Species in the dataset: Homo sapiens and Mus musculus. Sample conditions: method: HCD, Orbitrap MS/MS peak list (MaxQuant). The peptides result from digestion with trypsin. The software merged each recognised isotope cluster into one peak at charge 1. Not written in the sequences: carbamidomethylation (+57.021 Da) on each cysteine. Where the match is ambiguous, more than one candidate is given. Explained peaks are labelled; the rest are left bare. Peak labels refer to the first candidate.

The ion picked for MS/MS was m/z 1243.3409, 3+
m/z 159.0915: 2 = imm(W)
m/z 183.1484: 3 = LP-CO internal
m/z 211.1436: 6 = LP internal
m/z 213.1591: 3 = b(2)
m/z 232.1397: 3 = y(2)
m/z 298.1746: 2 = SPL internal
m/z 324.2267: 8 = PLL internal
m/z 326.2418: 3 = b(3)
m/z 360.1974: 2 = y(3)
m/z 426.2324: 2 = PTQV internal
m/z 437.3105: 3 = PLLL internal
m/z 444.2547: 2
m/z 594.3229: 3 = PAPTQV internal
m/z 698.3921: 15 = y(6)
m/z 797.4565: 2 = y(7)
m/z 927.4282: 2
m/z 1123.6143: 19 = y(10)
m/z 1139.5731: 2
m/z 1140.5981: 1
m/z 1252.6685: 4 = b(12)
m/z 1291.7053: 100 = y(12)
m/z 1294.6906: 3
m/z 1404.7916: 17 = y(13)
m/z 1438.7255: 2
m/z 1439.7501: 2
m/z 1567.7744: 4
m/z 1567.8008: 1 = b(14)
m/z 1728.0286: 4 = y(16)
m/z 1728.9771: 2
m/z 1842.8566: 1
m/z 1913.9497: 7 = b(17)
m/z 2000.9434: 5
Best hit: LVLPELNSSGELWEFQASPLLLPAPTQVPQLQGR - good
Formula: C171H271N43O50 | Monoisotopic mass: 3726.9985 Da | Matched intensity: 89% | Cleavages seen: 13 of 33 | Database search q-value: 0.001 | Taxon: Mus musculus | Measured neutral mass: 3727.001 Da